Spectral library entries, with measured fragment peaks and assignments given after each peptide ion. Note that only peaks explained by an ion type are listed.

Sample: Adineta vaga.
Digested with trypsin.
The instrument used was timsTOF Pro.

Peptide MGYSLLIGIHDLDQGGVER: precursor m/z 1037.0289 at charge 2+
(421.15,21) (b4-H2O)
(517.27,57) (y5)
(534.24,22) (b5-H2O)
(552.25,44) (b5)
(637.34,19) (a6)
(645.33,100) (y6)
(648.32,20) (y12^2)
(665.33,63) (b6)
(704.87,25) (y13^2)
(750.43,13) (a7)
(761.41,29) (y14^2)
(778.42,33) (b7)
(835.44,38) (b8)
(873.44,31) (y8)
(971.51,13) (y18^2)
(988.47,47) (y9)
(1125.53,61) (y10)
(1295.63,60) (y12)
(1408.72,39) (y13)
Posterior probability: 99%

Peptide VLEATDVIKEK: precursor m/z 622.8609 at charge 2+
(215.14,4) (int. LE-CO)
(243.13,5) (int. LE)
(258.15,7) (y2-H2O)
(276.16,4) (y2)
(288.12,6) (int. ATD)
(342.20,16) (b3)
(387.19,4) (int. ATDV)
(404.25,31) (y3)
(417.16,11) (int. EATD)
(429.23,7) (int. TDVI)
(452.26,6) (y8^2)
(470.30,5) (int. VIKE)
(507.78,11) (y9-H2O^2)
(516.78,15) (y9^2)
(517.33,33) (y4)
(564.32,10) (y10-H2O^2)
(573.33,15) (y10^2)
(573.83,19) (y10^2 iso1)
(601.32,4) (a6)
(611.31,8) (b6-H2O)
(616.40,24) (y5)
(629.32,18) (b6)
(731.43,35) (y6)
(832.48,53) (y7)
(885.50,9) (y8-H2O)
(903.52,67) (y8)
(1014.55,23) (y9-H2O)
(1032.56,100) (y9)
(1145.64,16) (y10)
Posterior probability: 99%